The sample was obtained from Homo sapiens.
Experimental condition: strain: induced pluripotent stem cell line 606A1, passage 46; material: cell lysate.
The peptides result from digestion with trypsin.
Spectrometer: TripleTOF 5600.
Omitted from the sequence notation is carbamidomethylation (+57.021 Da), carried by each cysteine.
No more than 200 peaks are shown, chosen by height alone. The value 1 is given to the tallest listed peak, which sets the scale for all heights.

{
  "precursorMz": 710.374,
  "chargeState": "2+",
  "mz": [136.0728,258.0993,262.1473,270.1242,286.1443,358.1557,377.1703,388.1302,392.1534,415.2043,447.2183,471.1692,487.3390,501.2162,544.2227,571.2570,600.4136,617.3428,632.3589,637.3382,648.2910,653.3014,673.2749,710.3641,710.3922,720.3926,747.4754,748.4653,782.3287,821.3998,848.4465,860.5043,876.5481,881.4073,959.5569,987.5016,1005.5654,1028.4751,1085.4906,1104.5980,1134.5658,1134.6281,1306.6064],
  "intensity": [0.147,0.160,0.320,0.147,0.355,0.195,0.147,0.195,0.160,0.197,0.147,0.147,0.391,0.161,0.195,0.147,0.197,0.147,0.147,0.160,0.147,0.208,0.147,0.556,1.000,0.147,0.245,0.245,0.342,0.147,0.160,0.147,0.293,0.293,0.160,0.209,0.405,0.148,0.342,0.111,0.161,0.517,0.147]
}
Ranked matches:
* ADVEEEFLALRK, probability 99%
PTMs: none; Molecular formula: C63H102N16O21; Monoisotopic mass: 1418.7405 Da; Share of listed intensity explained: 28%; Backbone bonds with an ion: 7 of 11; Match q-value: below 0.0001; Source protein: Proliferation marker protein Ki-67 (MKI67, P46013); Neutral mass: 1418.733 Da
Assignments: 286.1443 is b3, 388.1302 is int. EEE, 487.3390 is y4, 544.2227 is b5, 600.4136 is y5, 617.3428 is y10^2+, 673.2749 is b6, 747.4754 is y6, 1005.5654 is y8, 1134.6281 is y9